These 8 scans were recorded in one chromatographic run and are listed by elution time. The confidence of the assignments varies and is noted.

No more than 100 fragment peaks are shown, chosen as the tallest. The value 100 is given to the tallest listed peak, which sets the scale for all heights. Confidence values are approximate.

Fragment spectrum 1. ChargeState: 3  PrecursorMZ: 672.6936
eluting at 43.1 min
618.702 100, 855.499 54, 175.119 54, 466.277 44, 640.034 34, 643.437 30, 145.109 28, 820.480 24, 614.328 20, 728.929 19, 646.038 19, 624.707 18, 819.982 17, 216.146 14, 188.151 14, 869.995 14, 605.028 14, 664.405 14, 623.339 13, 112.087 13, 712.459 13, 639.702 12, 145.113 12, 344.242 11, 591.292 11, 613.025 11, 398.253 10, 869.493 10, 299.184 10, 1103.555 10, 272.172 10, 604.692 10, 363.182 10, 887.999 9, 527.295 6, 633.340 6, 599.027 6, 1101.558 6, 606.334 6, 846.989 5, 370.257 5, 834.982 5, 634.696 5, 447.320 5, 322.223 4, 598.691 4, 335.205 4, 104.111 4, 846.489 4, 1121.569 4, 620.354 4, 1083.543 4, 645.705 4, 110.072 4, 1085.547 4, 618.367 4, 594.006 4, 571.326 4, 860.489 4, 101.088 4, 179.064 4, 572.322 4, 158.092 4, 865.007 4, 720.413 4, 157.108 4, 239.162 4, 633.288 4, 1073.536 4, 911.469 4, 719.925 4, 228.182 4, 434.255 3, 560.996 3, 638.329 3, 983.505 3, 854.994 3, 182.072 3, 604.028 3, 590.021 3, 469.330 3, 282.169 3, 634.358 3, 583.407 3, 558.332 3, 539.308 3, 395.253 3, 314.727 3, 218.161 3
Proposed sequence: [iTRAQ4plex]-AM[Oxidation]VESQQK[iTRAQ4plex]S[Phospho]PVK[iTRAQ4plex]R
Est. probability: 98%
Also possible: none
PTMs: an iTRAQ 4-plex tag on the N-terminus, oxidation on M2, an iTRAQ 4-plex tag on K8, phosphorylation on S9 and an iTRAQ 4-plex tag on K12
Chemical formula: C74[13C]9H147N23[15N]3O27PS
Calculated monoisotopic mass: 2015.0600 Da
Protein match: Dystonin (Dst, Q91ZU6)
Protein positions: 1373-1385
Measured neutral mass: 2015.059 Da
Peak assignments:
y1 175.12
p-H3PO4^3 640.03
y4 643.44
tag ion 145.11
b5-CH4SO 614.33
y10-H3PO4^2 728.93
b1 216.15
a1 188.15
y9-H3PO4^2 664.41
imm R-NH3 112.09
y5-H3PO4 712.46
b4 591.29
b3-CH4SO 398.25
b2-CH4SO 299.18
b2 363.18
b4-CH4SO 527.30
y2 447.32
y4^2 322.22
y1-NH3 158.09
y1-H2O 157.11
a3 434.26
b9-H3PO4^2 638.33

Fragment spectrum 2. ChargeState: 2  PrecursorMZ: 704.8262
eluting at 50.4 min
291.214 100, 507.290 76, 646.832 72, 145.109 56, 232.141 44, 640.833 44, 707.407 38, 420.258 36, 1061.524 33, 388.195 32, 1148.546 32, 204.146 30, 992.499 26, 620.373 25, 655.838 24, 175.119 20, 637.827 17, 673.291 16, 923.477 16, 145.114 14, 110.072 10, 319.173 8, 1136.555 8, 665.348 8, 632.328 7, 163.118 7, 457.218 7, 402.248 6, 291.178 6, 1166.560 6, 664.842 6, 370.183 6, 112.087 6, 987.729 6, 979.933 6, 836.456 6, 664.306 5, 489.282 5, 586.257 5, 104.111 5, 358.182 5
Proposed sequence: [iTRAQ4plex]-SSS[Phospho]SESLSEK[iTRAQ4plex]
Est. probability: 95%
Also possible: none
PTMs: an iTRAQ 4-plex tag on the N-terminus, phosphorylation on S3 and an iTRAQ 4-plex tag on K10
Chemical formula: C48[13C]6H94N13[15N]2O26P
Calculated monoisotopic mass: 1407.6374 Da
Protein match: Ras-specific guanine nucleotide-releasing factor RalGPS2 (Ralgps2, Q9ERD6)
Protein positions: 21-30
Measured neutral mass: 1407.638 Da
Peak assignments:
y1 291.21
y3 507.29
tag ion 145.11
b1 232.14
y5 707.41
y2 420.26
b3-H3PO4 388.20
a1 204.15
y8-H3PO4 992.50
y4 620.37
p-H3PO4^2 655.84
y7 923.48
b2 319.17
y2-H2O 402.25
a2 291.18
y6 836.46
y3-H2O 489.28

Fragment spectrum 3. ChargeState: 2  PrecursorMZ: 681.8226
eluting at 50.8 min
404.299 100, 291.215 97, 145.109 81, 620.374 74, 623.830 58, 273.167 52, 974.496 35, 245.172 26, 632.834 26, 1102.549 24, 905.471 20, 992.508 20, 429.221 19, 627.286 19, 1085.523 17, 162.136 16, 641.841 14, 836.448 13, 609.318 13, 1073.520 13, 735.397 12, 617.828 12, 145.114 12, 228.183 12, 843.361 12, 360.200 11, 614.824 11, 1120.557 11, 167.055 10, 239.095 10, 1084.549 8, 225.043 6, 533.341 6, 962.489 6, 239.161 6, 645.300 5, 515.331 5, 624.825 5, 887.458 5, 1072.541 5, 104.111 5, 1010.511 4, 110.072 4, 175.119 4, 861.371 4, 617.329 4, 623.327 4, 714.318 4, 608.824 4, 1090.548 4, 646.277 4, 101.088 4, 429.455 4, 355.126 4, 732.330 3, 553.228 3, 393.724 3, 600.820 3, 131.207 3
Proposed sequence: [iTRAQ4plex]-QSS[Phospho]TDSELK[iTRAQ4plex]
Est. probability: 98%
Also possible: none
PTMs: an iTRAQ 4-plex tag on the N-terminus, phosphorylation on S3 and an iTRAQ 4-plex tag on K9
Chemical formula: C47[13C]6H92N13[15N]2O24P
Calculated monoisotopic mass: 1361.6319 Da
Protein match: R3H domain-containing protein 2 (R3hdm2, Q80TM6)
Protein positions: 345-353
Measured neutral mass: 1361.631 Da
Peak assignments:
y2 404.30
y1 291.22
tag ion 145.11
y4 620.37
b1 273.17
a1 245.17
p-H3PO4^2 632.83
y7-H3PO4 905.47
y8-H3PO4 992.51
b3-H3PO4 429.22
y6 836.45
y5 735.40
b2 360.20
y3 533.34
b5-H3PO4 645.30
y3-H2O 515.33
b7-H3PO4 861.37
b6-H3PO4 732.33

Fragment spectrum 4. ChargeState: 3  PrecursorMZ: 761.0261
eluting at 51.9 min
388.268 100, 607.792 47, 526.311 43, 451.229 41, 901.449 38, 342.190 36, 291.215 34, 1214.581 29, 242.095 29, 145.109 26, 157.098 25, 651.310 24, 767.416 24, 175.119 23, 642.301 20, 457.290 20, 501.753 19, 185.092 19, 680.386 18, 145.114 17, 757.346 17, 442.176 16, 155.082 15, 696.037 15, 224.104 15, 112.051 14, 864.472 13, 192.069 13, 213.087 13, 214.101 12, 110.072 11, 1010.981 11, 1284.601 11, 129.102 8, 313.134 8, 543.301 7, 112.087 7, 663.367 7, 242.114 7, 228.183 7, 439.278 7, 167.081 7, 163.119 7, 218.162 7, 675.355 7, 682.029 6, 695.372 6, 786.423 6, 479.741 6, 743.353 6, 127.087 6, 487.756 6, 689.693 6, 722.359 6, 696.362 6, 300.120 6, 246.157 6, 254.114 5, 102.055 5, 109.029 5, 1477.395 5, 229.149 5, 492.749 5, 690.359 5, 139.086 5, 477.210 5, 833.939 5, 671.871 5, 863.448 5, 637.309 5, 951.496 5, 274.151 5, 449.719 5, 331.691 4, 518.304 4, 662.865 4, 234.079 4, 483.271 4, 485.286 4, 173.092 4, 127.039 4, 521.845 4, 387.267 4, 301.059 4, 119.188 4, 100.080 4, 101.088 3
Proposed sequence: [iTRAQ4plex]-TASRPEDTPDSPSGPSS[Phospho]PK[iTRAQ4plex]
Est. probability: 98%
Also possible: none
PTMs: an iTRAQ 4-plex tag on the N-terminus, phosphorylation on S17 and an iTRAQ 4-plex tag on K19
Chemical formula: C86[13C]6H150N25[15N]2O38P
Calculated monoisotopic mass: 2280.0515 Da
Protein match: F-actin-uncapping protein LRRC16A (Carmil1, Q6EDY6)
Protein positions: 1279-1297
Measured neutral mass: 2280.056 Da
Peak assignments:
y2 388.27
b10^2 607.79
b7^2 451.23
b7 901.45
y1 291.22
b10 1214.58
tag ion 145.11
b11^2 651.31
y4 642.30
y3-H3PO4 457.29
b8^2 501.75
int(PSG-H2O) 224.10
b4-NH3 543.30
imm R-NH3 112.09
int(PSG) 242.11
a1 218.16
b6 786.42
b13^2 743.35
int(PDS) 300.12
b1 246.16
imm E 102.06
y3-H3PO4^2 229.15
b8-H2O^2 492.75

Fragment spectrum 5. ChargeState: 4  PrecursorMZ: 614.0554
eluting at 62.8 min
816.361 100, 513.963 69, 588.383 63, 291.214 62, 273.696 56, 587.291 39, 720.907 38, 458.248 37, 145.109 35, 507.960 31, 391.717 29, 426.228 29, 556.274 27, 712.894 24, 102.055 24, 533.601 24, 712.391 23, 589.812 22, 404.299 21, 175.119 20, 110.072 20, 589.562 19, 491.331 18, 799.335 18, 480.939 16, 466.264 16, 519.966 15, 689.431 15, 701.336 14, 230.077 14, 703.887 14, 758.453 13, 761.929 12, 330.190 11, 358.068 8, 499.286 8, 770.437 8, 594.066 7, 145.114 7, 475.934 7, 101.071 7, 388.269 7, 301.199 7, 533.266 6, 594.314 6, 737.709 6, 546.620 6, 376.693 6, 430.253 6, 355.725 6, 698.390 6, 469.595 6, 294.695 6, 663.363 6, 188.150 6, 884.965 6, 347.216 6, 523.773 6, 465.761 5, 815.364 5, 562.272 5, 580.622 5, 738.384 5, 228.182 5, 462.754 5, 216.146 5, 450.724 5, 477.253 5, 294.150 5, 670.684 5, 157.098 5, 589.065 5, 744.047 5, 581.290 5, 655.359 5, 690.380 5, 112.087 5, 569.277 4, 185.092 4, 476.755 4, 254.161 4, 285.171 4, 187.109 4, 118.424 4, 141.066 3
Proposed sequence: [iTRAQ4plex]-ANQEGGDVPGTRRDS[Phospho]TPSLK[iTRAQ4plex]
Est. probability: 65%
Also possible: [iTRAQ4plex]-ANQEGGDVPGTRRDST[Phospho]PSLK[iTRAQ4plex] 25%; [iTRAQ4plex]-ANQEGGDVPGT[Phospho]RRDSTPSLK[iTRAQ4plex] 10%
These differ only in where the modification sits.
Protein match: Low density lipoprotein receptor adapter protein 1 (Ldlrap1, Q8C142)
Protein positions: 184-203
Measured neutral mass: 2452.192 Da
Peak assignments (best match):
b7 816.36
y4 588.38
y1 291.21
b4 587.29
y12-H3PO4^2 720.91
b3 458.25
tag ion 145.11
imm E 102.06
p-H3PO4^4 M+1 589.81
y2 404.30
p-H3PO4^4 589.56
y3 491.33
b7-NH3 799.34
y5 689.43
b6 701.34
int(GGD) 230.08
y6-H3PO4 758.45
b2 330.19
y13-H3PO4^2 770.44
imm Q 101.07
b14^3 533.27
y13^3 546.62
a3 430.25
y4^2 294.70
a1 188.15
b1 216.15
int(PS-CO) 157.10
imm R-NH3 112.09
b4-H2O 569.28
int(PS) 185.09

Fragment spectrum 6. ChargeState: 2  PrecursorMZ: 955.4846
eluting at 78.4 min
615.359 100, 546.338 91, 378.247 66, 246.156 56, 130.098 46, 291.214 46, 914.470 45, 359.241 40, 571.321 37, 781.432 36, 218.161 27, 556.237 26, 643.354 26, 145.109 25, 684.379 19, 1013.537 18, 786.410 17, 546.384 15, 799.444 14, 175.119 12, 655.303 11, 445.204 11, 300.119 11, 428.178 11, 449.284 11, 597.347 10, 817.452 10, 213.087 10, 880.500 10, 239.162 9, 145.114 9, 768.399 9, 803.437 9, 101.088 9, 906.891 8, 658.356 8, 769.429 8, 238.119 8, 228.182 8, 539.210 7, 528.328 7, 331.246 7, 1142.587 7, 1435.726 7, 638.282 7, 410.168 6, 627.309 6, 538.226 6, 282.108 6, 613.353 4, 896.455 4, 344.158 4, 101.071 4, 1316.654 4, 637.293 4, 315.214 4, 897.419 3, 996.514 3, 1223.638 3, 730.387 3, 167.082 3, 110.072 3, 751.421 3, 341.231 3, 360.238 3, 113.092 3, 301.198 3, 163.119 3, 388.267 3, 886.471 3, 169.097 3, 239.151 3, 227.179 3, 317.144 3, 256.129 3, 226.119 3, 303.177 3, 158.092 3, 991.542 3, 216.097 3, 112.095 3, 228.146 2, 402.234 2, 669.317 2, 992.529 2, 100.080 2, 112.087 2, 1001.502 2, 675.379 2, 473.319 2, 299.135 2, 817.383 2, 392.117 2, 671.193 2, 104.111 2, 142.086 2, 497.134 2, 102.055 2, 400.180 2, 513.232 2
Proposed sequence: [iTRAQ4plex]-TLPDSQQVPSS[Phospho]PASK[iTRAQ4plex]
Est. probability: 95%
Also possible: none
PTMs: an iTRAQ 4-plex tag on the N-terminus, phosphorylation on S11 and an iTRAQ 4-plex tag on K15
Chemical formula: C73[13C]6H133N20[15N]2O30P
Calculated monoisotopic mass: 1908.9438 Da
Protein match: Regulator of G-protein signaling 12 (Rgs12, Q8CGE9)
Protein positions: 840-854
Measured neutral mass: 1908.955 Da
Peak assignments:
y5-H3PO4 615.36
y4 546.34
y2 378.25
b1 246.16
y1 291.21
b7 914.47
b2 359.24
b4 571.32
a1 218.16
int(PDSQQ) 556.24
tag ion 145.11
b8 1013.54
b6 786.41
y7-H3PO4 799.44
int(PDSQQV) 655.30
int(PDS) 300.12
int(PDSQ) 428.18
y3 449.28
int(PD) 213.09
b6-H2O 768.40
b5 658.36
int(PAS-H2O) 238.12
y4-H2O 528.33
a2 331.25
int(PDS-H2O) 282.11
b7-H2O 896.46
int(SQQ) 344.16
imm Q 101.07
y7 897.42
b8-NH3 996.51
b2-H2O 341.23
y2-H2O 360.24
a7 886.47
int(PA) 169.10
int(PAS) 256.13
int(SQ) 216.10

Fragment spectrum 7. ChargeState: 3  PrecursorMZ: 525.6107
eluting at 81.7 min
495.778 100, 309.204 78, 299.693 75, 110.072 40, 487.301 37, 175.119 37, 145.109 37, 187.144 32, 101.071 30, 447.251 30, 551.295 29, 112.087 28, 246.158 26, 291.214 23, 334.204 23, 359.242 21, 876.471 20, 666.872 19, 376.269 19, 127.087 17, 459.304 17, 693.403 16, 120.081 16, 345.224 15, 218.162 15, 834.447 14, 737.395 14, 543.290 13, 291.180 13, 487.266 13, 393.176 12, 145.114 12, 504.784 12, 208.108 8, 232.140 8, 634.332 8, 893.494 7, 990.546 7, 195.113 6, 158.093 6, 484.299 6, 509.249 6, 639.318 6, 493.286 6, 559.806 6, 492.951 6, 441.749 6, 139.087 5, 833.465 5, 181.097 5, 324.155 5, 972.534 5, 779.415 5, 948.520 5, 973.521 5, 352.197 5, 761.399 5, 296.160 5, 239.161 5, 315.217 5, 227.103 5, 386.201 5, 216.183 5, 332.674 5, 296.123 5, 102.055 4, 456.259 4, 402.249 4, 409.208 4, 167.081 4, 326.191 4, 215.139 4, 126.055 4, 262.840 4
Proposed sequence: [iTRAQ4plex]-TLQPPES[Phospho]PRLGR
Est. probability: 99%
Also possible: none
PTMs: an iTRAQ 4-plex tag on the N-terminus and phosphorylation on S7
Chemical formula: C62[13C]3H112N20[15N]O22P
Calculated monoisotopic mass: 1573.8099 Da
Protein match: Pleckstrin homology-like domain family B member 1 (Phldb1, Q6PDH0)
Protein positions: 439-450
Measured neutral mass: 1573.810 Da
Peak assignments:
y9-H3PO4^2 495.78
y5^2 299.69
b3 487.30
y1 175.12
tag ion 145.11
imm Q 101.07
y8-H3PO4^2 447.25
imm R-NH3 112.09
b1 246.16
y6-H3PO4^2 334.20
b2 359.24
a3 459.30
y3 345.22
a1 218.16
y5-NH3^2 291.18
y2 232.14
y8-H3PO4 893.49
y9-H3PO4 990.55
int(PP) 195.11
y1-NH3 158.09
y4-NH3 484.30
p-H3PO4^3 M+1 493.29
y10-H3PO4^2 559.81
p-H3PO4^3 492.95
int(PPE) 324.16
int(PE) 227.10
imm E 102.06

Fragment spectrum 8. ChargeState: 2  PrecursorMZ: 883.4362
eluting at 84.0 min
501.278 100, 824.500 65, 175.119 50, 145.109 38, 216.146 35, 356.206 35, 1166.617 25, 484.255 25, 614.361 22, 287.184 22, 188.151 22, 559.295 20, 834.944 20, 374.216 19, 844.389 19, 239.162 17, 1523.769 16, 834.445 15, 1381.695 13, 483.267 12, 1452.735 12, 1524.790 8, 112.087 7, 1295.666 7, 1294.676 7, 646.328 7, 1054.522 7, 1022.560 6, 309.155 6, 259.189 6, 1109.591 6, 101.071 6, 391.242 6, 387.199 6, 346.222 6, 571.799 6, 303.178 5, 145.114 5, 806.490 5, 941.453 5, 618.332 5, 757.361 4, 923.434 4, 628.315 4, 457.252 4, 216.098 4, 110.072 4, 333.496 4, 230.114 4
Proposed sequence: [iTRAQ4plex]-AASQGSES[Phospho]PLLPTQR
Est. probability: 99%
Also possible: none
PTMs: an iTRAQ 4-plex tag on the N-terminus and phosphorylation on S8
Chemical formula: C68[13C]3H121N21[15N]O28P
Calculated monoisotopic mass: 1764.8529 Da
Protein match: SH3 and PX domain-containing protein 2A (Sh3pxd2a, O89032)
Protein positions: 1027-1041
Measured neutral mass: 1764.858 Da
Peak assignments:
y4 501.28
y7 824.50
y1 175.12
tag ion 145.11
b1 216.15
b3-H2O 356.21
y11-H3PO4 1166.62
y5 614.36
b2 287.18
a1 188.15
b5 559.30
p-H3PO4^2 M+1 834.94
b3 374.22
b8-H3PO4 844.39
p-H3PO4^2 834.45
y4-H2O 483.27
y14-H3PO4 1452.74
imm R-NH3 112.09
y12-H3PO4 1294.68
b6 646.33
b10-H3PO4 1054.52
y9-H3PO4 1022.56
a2 259.19
y10-H3PO4 1109.59
imm Q 101.07
y3-NH3 387.20
a3 346.22
y2 303.18
y7-H2O 806.49
b9-H3PO4 941.45
a6 618.33
b7-H2O 757.36
b6-H2O 628.32
int(SQ) 216.10
int(TQ) 230.11

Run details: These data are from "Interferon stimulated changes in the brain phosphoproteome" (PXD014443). Derived from Mus musculus. Urea/thiourea lysis, reduction/alkylation, trypsin digestion, 4-plex iTRAQ labelling, phosphopeptide enrichment into single, multi and non-phosphorylated pools, offline HILIC fractionation (10 fractions), DDA on Q Exactive Plus. Conditions of this sample: material: primary astrocytes; extract: singly phosphorylated peptides; fraction: 2. enzyme=trypsin.